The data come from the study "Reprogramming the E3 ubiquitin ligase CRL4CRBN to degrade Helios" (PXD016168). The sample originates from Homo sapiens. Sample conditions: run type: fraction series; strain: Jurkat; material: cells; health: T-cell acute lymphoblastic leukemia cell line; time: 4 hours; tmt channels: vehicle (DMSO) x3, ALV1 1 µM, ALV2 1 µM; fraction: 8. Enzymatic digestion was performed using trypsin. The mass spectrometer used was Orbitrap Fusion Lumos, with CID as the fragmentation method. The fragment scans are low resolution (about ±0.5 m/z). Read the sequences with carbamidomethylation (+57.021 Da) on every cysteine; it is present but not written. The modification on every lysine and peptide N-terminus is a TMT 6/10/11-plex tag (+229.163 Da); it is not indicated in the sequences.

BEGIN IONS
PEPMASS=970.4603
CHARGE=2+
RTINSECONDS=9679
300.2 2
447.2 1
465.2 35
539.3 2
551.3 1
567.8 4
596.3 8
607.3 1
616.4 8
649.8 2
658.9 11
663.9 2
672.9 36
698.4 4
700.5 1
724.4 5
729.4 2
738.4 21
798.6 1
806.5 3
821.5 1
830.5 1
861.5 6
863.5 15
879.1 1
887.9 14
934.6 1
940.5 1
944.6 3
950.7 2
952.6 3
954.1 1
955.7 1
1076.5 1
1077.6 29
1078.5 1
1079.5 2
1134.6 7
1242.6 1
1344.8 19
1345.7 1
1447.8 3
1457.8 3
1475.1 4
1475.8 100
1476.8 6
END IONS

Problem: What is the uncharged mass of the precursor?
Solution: The m/z less the proton mass (1.00728), all multiplied by 2, is 1938.906 Da.

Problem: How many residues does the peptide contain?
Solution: Peptide length = 15 residues.

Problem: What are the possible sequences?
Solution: PSHFYTDGPLMPSDF
Confidence: very high

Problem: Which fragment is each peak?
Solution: y4 465.2, b7²⁺ 539.3, b3 551.3, b8²⁺ 567.8, y5 596.3, b9²⁺ 616.4, b10-H2O²⁺ 663.9, b10²⁺ 672.9, b4 698.4, b11²⁺ 738.4, y7 806.5, b5 861.5, y8 863.5, b14²⁺ 887.9, b6-H2O 944.6, b7 1077.6, b7 iso1 1078.5, b8 1134.6, b10 1344.8, b10 iso1 1345.7, a11 1447.8, b11-H2O 1457.8, b11 1475.8, b11 iso1 1476.8

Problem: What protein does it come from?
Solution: Signal transducer and activator of transcription 2 (STAT2, P52630), residues 837 to 851.